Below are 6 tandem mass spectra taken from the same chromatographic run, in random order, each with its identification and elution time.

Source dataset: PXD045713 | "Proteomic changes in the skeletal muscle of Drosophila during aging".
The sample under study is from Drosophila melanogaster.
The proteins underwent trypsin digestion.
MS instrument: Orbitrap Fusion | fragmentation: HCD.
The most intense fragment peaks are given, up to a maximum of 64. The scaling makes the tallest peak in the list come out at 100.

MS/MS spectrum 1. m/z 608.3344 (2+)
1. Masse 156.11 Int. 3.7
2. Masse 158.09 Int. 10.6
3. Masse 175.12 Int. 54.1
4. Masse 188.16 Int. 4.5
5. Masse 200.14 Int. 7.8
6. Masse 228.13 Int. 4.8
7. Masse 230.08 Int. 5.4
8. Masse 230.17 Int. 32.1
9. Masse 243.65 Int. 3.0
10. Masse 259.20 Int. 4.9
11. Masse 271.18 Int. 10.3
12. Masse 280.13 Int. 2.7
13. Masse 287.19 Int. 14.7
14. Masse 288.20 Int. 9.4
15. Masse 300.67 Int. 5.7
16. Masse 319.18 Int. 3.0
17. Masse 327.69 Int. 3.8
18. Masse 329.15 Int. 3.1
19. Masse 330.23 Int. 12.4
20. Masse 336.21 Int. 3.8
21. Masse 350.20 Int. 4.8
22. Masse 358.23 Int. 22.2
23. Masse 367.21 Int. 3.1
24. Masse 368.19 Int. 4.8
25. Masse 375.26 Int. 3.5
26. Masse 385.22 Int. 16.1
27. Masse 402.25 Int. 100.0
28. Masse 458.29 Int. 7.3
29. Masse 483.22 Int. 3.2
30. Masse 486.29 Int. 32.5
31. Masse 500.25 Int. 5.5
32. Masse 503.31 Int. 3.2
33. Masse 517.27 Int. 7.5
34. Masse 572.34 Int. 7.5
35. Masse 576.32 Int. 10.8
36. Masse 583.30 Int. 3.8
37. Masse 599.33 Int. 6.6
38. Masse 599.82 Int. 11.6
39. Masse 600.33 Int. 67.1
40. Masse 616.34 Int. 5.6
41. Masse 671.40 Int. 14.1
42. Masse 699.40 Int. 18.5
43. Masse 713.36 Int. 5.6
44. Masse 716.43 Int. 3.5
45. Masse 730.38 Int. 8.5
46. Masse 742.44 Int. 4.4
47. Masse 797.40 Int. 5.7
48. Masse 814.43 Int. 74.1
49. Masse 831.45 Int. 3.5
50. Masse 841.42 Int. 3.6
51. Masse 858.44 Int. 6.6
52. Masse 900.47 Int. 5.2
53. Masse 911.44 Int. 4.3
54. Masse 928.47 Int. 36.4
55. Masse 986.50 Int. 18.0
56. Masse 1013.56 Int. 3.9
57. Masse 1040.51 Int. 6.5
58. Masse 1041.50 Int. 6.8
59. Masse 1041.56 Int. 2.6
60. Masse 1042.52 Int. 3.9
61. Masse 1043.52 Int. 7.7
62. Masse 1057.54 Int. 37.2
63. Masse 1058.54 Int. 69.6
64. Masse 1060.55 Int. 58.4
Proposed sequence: (tmt)-GAQNVDNLR
Posterior probability: 0.99
Fragment ions: y1-17 = 158.09 | y1 = 175.12 | internal-NL-28 = 200.14 | internal-NL = 228.13 | internal-DN = 230.08 | cleaved tag = 230.17 | a1 = 259.20 | y2-17 = 271.18 | b1 = 287.19 | y2 = 288.20 | internal-NVD = 329.15 | a2 = 330.23 | b2 = 358.23 | y3-17 = 385.22 | y3 = 402.25 | a3 = 458.29 | b3 = 486.29 | y4-17 = 500.25 | y4 = 517.27 | a4 = 572.34 | b4-17 = 583.30 | prec-18^2+ = 599.33 | prec-17^2+ = 599.82 | b4 = 600.33 | y5 = 616.34 | a5 = 671.40 | b5 = 699.40 | y6-17 = 713.36 | y6 = 730.38 | b6-17 = 797.40 | b6 = 814.43 | y7-17 = 841.42 | y7 = 858.44 | a7 = 900.47 | b7-17 = 911.44 | b7 = 928.47 | a8 = 1013.56 | b8 = 1041.56
RT: 29.8 min

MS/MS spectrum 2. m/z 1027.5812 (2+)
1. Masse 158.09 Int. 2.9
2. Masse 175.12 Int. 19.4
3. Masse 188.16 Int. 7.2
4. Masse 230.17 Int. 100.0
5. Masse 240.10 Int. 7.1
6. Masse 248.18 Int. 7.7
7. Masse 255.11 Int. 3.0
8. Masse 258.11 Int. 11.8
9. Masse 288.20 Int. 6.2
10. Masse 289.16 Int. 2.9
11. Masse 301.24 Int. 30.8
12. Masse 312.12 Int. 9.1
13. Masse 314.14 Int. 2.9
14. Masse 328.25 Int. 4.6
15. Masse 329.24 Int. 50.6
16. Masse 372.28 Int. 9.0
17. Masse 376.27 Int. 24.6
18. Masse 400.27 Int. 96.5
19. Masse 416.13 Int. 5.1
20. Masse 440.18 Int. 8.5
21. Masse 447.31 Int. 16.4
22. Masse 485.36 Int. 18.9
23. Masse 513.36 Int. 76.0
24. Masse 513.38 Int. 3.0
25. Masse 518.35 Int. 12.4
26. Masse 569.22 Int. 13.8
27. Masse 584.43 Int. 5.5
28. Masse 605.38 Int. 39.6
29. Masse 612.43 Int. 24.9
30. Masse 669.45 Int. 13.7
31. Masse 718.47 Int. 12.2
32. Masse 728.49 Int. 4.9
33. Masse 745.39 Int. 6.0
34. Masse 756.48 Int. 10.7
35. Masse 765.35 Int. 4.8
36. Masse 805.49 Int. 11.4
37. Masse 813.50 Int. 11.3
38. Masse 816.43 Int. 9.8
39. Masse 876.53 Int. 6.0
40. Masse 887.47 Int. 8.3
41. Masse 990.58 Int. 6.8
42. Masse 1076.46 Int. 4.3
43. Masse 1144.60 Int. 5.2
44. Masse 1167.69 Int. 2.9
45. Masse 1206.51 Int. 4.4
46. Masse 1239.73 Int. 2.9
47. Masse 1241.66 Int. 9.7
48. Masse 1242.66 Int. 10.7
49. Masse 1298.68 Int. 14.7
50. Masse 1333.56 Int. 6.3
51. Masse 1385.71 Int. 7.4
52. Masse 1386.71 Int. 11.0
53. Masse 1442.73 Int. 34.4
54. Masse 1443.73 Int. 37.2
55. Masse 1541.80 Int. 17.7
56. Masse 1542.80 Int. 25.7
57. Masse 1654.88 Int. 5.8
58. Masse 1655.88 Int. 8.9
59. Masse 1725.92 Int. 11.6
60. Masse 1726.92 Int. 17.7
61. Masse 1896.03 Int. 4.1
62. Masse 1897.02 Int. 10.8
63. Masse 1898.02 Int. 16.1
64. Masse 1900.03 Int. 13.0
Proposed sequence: (tmt)-VAIVGSGPSGLAASQQLNR
Posterior probability: 0.99
Fragment ions: y1-17 = 158.09 | y1 = 175.12 | cleaved tag = 230.17 | y2 = 289.16 | a1 = 301.24 | b1 = 329.24 | a2 = 372.28 | b2 = 400.27 | a3 = 485.36 | b3 = 513.36 | a4 = 584.43 | b4 = 612.43 | b5 = 669.45 | a6 = 728.49 | y6 = 745.39 | b6 = 756.48 | b7 = 813.50 | y7 = 816.43 | y8 = 887.47 | y11 = 1144.60 | b11 = 1167.69 | y12 = 1241.66 | y12 isotope = 1242.66 | y13 = 1298.68 | y14 = 1385.71 | y14 isotope = 1386.71 | y15 = 1442.73 | y15 isotope = 1443.73 | y16 = 1541.80 | y16 isotope = 1542.80 | y17 = 1654.88 | y17 isotope = 1655.88 | y18 = 1725.92 | y18 isotope = 1726.92
RT: 71.3 min

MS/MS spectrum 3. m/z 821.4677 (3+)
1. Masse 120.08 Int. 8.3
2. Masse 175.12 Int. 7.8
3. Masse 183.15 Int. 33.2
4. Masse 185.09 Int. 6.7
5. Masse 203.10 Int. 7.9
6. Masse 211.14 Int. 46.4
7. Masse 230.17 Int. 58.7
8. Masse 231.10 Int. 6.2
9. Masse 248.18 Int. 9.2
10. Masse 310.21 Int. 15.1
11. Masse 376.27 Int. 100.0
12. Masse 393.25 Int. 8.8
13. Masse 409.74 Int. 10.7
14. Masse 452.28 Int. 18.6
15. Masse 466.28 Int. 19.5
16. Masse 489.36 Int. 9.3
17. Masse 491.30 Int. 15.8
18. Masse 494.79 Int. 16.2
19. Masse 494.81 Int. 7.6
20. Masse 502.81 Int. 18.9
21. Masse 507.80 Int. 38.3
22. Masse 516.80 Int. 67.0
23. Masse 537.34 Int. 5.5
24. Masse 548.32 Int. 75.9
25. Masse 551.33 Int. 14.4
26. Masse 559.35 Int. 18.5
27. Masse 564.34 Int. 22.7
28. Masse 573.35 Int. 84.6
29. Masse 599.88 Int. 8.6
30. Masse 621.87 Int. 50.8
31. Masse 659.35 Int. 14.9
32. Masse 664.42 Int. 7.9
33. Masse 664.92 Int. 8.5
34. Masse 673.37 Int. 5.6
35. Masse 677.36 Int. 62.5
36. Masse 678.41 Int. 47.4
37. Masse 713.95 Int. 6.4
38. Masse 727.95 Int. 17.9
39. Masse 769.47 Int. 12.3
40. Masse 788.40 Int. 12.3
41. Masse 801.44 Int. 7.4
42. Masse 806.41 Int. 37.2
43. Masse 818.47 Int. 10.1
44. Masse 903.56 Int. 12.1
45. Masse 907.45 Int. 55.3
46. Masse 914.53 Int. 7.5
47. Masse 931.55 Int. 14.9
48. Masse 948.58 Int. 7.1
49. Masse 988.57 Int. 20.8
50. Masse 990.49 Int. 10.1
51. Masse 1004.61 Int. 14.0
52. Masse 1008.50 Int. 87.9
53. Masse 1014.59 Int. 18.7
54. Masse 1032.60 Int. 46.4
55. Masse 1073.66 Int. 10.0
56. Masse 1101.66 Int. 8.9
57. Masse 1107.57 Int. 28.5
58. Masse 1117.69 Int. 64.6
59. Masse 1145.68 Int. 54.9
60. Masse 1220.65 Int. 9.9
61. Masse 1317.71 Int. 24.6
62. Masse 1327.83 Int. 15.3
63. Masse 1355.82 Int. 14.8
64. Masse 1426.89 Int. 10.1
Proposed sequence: (tmt)-REVFGLTLPLVTTEEGDK(tmt)
Posterior probability: 0.99
Fragment ions: immonium F = 120.08 | internal-LP-28 = 183.15 | internal-TT-18 = 185.09 | internal-TT = 203.10 | internal-LP = 211.14 | cleaved tag = 230.17 | internal-TE = 231.10 | internal-PLV = 310.21 | y1 = 376.27 | b5^2+ = 409.74 | b6^2+ = 466.28 | y2 = 491.30 | b7-18^2+ = 507.80 | b7^2+ = 516.80 | y3 = 548.32 | b8-18^2+ = 564.34 | b8^2+ = 573.35 | b9^2+ = 621.87 | y10^2+ = 659.35 | y4 = 677.36 | b10^2+ = 678.41 | b11^2+ = 727.95 | b12-18^2+ = 769.47 | y5-18 = 788.40 | b5-17 = 801.44 | y5 = 806.41 | b5 = 818.47 | a6 = 903.56 | y6 = 907.45 | b6-17 = 914.53 | b6 = 931.55 | y7-18 = 990.49 | a7 = 1004.61 | y7 = 1008.50 | b7-18 = 1014.59 | b7 = 1032.60 | y8 = 1107.57 | a8 = 1117.69 | b8 = 1145.68 | y9 = 1220.65 | y10 = 1317.71 | a10 = 1327.83 | b10 = 1355.82
RT: 114.8 min

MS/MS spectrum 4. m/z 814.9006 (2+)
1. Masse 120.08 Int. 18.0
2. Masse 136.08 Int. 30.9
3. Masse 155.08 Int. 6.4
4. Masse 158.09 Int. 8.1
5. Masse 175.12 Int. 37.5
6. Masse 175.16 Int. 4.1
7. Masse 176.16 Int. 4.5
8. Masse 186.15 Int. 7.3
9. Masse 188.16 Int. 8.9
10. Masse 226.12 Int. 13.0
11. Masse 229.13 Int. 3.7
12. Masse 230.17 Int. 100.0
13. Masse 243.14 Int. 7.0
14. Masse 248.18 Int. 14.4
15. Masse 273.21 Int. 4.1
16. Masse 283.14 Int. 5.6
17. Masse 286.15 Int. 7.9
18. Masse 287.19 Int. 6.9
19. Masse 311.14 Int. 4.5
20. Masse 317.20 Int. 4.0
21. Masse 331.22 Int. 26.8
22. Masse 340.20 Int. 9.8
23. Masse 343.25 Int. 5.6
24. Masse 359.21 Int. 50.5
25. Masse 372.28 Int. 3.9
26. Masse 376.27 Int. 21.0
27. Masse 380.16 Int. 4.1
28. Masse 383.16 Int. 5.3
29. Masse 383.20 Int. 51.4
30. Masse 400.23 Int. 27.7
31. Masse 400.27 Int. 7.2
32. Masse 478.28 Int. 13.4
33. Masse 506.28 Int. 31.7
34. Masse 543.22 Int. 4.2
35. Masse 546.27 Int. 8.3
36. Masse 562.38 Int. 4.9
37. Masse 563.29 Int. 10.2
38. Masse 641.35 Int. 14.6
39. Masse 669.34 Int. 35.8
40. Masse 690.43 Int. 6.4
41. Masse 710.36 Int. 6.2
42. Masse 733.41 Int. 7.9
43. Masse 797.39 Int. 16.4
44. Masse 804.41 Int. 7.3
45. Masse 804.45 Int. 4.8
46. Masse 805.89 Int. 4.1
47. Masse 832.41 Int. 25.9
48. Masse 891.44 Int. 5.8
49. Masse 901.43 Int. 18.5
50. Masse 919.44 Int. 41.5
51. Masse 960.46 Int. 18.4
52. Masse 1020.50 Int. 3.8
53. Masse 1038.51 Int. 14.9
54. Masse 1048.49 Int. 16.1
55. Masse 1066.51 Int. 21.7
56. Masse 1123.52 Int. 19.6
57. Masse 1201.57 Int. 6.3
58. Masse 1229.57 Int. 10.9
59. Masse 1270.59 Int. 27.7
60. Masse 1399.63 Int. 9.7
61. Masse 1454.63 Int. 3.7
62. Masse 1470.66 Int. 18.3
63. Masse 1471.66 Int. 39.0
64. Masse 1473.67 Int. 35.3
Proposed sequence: (tmt)-EFYYSFYPGAR
Posterior probability: 0.99
Fragment ions: immonium F = 120.08 | immonium Y = 136.08 | internal-PG = 155.08 | y1-17 = 158.09 | y1 = 175.12 | internal-PGA = 226.12 | y2-17 = 229.13 | cleaved tag = 230.17 | internal-FY-28 = 283.14 | y3-17 = 286.15 | internal-FY = 311.14 | a1 = 331.22 | b1 = 359.21 | y4-17 = 383.20 | y4 = 400.23 | a2 = 478.28 | b2 = 506.28 | y5-17 = 546.27 | y5 = 563.29 | a3 = 641.35 | b3 = 669.34 | y6 = 710.36 | y7 = 797.39 | a4 = 804.41 | prec-18^2+ = 805.89 | b4 = 832.41 | a5 = 891.44 | b5-18 = 901.43 | b5 = 919.44 | y8 = 960.46 | a6 = 1038.51 | b6-18 = 1048.49 | b6 = 1066.51 | y9 = 1123.52 | a7 = 1201.57 | b7 = 1229.57 | y10 = 1270.59
RT: 86.2 min

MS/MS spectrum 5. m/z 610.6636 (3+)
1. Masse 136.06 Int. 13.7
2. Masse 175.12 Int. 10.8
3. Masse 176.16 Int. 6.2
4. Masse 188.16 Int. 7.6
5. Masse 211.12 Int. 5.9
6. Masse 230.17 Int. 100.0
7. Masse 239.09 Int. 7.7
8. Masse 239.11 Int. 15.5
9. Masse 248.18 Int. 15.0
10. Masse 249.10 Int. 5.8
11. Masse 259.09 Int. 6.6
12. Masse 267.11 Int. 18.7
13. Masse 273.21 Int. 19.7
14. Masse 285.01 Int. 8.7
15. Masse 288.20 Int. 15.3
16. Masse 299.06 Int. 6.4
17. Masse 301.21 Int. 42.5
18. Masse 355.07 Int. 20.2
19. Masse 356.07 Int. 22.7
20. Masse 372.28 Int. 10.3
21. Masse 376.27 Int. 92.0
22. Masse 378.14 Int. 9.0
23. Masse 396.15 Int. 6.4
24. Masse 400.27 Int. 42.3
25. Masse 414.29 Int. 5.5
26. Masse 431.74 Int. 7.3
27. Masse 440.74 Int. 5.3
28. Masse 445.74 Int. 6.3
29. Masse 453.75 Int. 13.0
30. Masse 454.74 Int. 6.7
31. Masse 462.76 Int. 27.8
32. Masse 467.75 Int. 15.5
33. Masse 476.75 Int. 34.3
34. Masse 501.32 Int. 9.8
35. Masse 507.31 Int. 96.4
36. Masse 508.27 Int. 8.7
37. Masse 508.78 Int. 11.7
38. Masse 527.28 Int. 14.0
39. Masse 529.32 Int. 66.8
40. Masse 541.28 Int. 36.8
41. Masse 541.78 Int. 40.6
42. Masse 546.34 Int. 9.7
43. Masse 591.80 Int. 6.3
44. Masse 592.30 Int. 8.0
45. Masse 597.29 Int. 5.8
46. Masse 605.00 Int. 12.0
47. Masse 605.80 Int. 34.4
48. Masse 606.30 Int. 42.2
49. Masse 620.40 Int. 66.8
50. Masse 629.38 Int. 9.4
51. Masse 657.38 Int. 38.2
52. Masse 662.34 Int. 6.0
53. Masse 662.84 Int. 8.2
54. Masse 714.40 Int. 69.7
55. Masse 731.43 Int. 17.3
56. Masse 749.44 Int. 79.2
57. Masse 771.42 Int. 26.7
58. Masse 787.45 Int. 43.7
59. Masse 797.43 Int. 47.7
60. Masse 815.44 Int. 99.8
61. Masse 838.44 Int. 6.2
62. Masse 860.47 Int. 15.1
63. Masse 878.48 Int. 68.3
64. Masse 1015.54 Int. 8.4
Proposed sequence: (tmt)-AVEQGTHEELMK(tmt)
Posterior probability: 0.99
Fragment ions: internal-TH-28 = 211.12 | cleaved tag = 230.17 | internal-TH = 239.11 | internal-HE-18 = 249.10 | internal-EE = 259.09 | internal-HE = 267.11 | a1 = 273.21 | b1 = 301.21 | a2 = 372.28 | y1 = 376.27 | internal-HEE-18 = 378.14 | internal-HEE = 396.15 | b2 = 400.27 | b7-18^2+ = 467.75 | b7^2+ = 476.75 | a3 = 501.32 | y2 = 507.31 | y6^2+ = 508.27 | b3 = 529.32 | b8^2+ = 541.28 | b8^2+ isotope = 541.78 | b9^2+ = 605.80 | b9^2+ isotope = 606.30 | y3 = 620.40 | a4 = 629.38 | b4 = 657.38 | b10^2+ = 662.34 | b10^2+ isotope = 662.84 | b5 = 714.40 | y4-18 = 731.43 | y4 = 749.44 | a6 = 787.45 | b6-18 = 797.43 | b6 = 815.44 | y5-18 = 860.47 | y5 = 878.48 | y6 = 1015.54
RT: 37.8 min

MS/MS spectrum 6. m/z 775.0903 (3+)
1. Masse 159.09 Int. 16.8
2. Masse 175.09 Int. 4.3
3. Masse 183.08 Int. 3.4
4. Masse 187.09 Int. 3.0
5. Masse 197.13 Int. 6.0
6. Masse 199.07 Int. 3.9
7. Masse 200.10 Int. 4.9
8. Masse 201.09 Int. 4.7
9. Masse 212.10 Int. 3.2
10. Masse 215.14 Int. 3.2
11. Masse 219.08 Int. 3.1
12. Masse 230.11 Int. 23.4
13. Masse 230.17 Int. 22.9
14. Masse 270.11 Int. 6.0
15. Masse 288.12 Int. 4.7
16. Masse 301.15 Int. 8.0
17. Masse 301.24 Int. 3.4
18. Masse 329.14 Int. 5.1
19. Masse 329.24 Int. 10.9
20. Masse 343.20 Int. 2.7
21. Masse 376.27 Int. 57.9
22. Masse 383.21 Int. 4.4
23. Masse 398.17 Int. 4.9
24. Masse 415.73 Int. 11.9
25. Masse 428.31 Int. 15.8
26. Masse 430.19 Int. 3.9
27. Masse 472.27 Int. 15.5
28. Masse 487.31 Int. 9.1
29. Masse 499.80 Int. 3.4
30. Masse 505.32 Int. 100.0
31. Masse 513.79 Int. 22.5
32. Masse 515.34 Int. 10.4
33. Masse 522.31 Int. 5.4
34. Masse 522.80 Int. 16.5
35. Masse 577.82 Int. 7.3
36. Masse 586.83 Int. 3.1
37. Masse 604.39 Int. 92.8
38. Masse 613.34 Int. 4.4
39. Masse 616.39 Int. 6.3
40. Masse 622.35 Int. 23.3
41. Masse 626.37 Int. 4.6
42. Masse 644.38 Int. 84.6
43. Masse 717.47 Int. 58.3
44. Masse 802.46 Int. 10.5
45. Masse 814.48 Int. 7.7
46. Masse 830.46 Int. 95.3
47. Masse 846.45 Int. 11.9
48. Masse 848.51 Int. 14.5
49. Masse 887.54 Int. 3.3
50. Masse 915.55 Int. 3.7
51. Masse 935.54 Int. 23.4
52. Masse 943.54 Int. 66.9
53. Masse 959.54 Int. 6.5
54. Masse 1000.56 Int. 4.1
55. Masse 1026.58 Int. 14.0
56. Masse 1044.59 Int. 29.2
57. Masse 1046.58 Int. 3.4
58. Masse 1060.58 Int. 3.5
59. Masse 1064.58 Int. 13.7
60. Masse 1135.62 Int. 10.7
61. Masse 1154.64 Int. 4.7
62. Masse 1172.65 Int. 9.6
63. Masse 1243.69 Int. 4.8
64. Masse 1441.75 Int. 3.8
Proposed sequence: (tmt)-VVSEWLTQAESM(ox)LVEK(tmt)
Posterior probability: 0.99
Fragment ions: immonium W = 159.09 | internal-AE-18 = 183.08 | internal-LT-18 = 197.13 | internal-QA = 200.10 | internal-AE = 201.09 | internal-TQ-18 = 212.10 | internal-LT = 215.14 | internal-TQ = 230.11 | cleaved tag = 230.17 | internal-AES-18 = 270.11 | internal-AES = 288.12 | internal-TQA = 301.15 | a1 = 301.24 | internal-QAE = 329.14 | b1 = 329.24 | internal-LTQ = 343.20 | y1 = 376.27 | b2 = 428.31 | internal-TQAE = 430.19 | y2-18 = 487.31 | y2 = 505.32 | b3 = 515.34 | y3 = 604.39 | a4 = 616.39 | b4-18 = 626.37 | b4 = 644.38 | y4 = 717.47 | a5 = 802.46 | b5 = 830.46 | y6-64 = 887.54 | a6 = 915.55 | b6 = 943.54 | b7-18 = 1026.58 | b7 = 1044.59 | b8-18 = 1154.64 | b8 = 1172.65 | b9 = 1243.69 | b11-18 = 1441.75
RT: 144.1 min